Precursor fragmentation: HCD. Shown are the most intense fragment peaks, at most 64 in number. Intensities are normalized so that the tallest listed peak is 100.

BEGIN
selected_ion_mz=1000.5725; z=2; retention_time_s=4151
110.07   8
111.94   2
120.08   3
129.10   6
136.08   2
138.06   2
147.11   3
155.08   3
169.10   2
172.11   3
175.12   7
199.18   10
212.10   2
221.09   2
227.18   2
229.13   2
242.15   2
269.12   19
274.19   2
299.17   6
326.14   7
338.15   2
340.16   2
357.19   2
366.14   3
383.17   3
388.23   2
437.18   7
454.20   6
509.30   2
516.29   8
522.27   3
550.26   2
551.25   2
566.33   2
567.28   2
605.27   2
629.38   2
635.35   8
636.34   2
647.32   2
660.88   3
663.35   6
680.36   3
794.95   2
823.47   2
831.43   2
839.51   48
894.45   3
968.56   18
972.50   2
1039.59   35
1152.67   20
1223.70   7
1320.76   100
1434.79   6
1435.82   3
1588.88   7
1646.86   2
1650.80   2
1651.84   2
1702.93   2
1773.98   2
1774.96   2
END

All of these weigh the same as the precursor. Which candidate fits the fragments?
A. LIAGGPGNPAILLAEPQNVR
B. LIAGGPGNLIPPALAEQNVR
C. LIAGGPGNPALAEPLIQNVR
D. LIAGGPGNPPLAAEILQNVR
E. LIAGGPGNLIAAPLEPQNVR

Option C, LIAGGPGNPALAEPLIQNVR.

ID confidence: 99%
Fragment annotation: 175.12 = y1 | 274.19 = y2 | 388.23 = y3 | 516.29 = y4 | 629.38 = y5 | 839.51 = y7 | 968.56 = y8 | 1039.59 = y9 | 1152.67 = y10 | 1223.70 = y11 | 1320.76 = y12 | 660.88 = y12^2+ | 1434.79 = y13 | 1588.88 = y15 | 794.95 = y15^2+ | 823.47 = y16^2+ | 1702.93 = y17 | 1773.98 = y18 | 227.18 = b2 | 509.30 = b6 | 566.33 = b7 | 680.36 = b8 | 663.35 = b8-NH3 | 831.43 = b10-NH3 | 199.18 = a2 | 155.08 = internal-GP | 169.10 = internal-PA | 212.10 = internal-NP | 242.15 = internal-IQ | 269.12 = internal-PGN | 299.17 = internal-IAGG | 326.14 = internal-GPGN | 340.16 = internal-GNPA